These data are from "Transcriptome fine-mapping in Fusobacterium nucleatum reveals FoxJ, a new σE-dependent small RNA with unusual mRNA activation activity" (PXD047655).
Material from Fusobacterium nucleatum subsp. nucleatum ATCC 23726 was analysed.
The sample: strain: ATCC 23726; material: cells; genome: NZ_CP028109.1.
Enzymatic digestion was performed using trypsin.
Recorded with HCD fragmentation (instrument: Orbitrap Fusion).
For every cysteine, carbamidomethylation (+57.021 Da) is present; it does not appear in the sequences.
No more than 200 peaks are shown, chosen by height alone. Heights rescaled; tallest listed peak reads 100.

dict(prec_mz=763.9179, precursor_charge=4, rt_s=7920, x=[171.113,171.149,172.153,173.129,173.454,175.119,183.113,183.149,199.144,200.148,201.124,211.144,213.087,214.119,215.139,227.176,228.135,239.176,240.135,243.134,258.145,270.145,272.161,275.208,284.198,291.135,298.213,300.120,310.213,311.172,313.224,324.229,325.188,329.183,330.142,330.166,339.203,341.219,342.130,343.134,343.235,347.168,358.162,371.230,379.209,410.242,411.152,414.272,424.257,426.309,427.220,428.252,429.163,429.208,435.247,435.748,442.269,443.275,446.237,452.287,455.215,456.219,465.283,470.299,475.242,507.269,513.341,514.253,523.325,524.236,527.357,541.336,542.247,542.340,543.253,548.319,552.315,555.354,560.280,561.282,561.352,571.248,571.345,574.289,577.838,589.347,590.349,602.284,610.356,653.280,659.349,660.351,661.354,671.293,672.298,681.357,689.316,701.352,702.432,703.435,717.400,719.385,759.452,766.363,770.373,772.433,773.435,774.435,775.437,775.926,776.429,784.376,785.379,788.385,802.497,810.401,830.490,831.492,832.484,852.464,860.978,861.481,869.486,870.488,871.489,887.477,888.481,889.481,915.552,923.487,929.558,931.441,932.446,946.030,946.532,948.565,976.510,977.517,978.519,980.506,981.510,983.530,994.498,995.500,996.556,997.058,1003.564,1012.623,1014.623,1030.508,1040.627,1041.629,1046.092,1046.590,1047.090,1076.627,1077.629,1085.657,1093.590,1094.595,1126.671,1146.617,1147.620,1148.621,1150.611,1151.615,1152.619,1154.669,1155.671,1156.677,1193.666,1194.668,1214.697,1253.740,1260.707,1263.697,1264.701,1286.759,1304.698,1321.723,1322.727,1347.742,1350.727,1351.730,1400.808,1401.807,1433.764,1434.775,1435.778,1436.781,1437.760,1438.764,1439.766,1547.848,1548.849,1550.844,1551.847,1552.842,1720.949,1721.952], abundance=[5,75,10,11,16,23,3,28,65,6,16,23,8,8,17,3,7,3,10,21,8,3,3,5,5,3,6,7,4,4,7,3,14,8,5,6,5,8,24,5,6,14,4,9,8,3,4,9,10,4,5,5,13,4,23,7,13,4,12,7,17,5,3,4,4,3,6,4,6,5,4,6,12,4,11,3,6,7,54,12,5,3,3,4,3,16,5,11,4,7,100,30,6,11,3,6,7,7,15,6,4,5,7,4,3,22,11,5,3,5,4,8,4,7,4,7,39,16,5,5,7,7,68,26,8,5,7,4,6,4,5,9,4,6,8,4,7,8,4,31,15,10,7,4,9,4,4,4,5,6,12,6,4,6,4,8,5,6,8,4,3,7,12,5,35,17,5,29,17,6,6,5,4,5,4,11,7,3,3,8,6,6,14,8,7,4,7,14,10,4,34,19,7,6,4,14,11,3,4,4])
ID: LESPDEIFVPLLQHIGAPLNPLVNVGDR
Est. probability: 50%
Also possible: LESPDEIFVPLLQHIGAPLNPIVNVGDR, probability 50%
Measured neutral mass: 3051.642 Da
Peak annotations for the first candidate: 175.12 is y1; 215.14 is a2; 243.13 is b2; 300.12 is SPD internal; 310.21 is VPL internal; 324.23 is PLL internal; 325.19 is PLN internal; 330.14 is y3-NH3; 330.17 is b3; 339.20 is IGAP internal; 342.13 is PDE internal; 343.13 is PDE internal isotope; 347.17 is y3; 358.16 is DEI internal; 379.21 is LQH internal; 424.26 is NPLV internal; 427.22 is b4; 429.16 is ESPD internal; 429.21 is y4-NH3; 435.25 is y8++; 435.75 is y8++ isotope; 446.24 is y4; 452.29 is PLLQ internal; 455.22 is PDEI internal; 456.22 is PDEI internal isotope; 514.25 is a5; 523.33 is PLVNV internal; 524.24 is b5-H2O; 542.25 is b5; 560.28 is y5; 561.28 is y5 isotope; 589.35 is PLLQH internal; 590.35 is PLLQH internal isotope; 602.28 is PDEIF internal; 653.28 is b6-H2O; 659.35 is y6; 660.35 is y6 isotope; 661.35 is y6 2nd isotope; 671.29 is b6; 672.30 is b6 isotope; 701.35 is PDEIFV internal; 702.43 is PLLQHI internal; 703.44 is PLLQHI internal isotope; 766.36 is b7-H2O; 772.43 is y7; 773.44 is y7 isotope; 774.44 is y7 2nd isotope; 775.44 is y7 3rd isotope; 784.38 is b7; 785.38 is b7 isotope; 852.46 is y8-NH3; 869.49 is y8; 870.49 is y8 isotope; 871.49 is y8 2nd isotope; 931.44 is b8; 932.45 is b8 isotope; 983.53 is y9; 1003.56 is y19-NH3++; 1030.51 is b9; 1193.67 is y11; 1194.67 is y11 isotope; 1304.70 is y13-NH3; 1321.72 is y13; 1322.73 is y13 isotope
Another precursor seems to contribute: VVVTGLGLISSLGIGLEESWKK (3+, m/z 762.44): 199.14 is b2; 275.21 is y2; 298.21 is b3; 548.32 is y4; 976.51 is y8; 1146.62 is y10; 1433.76 is y13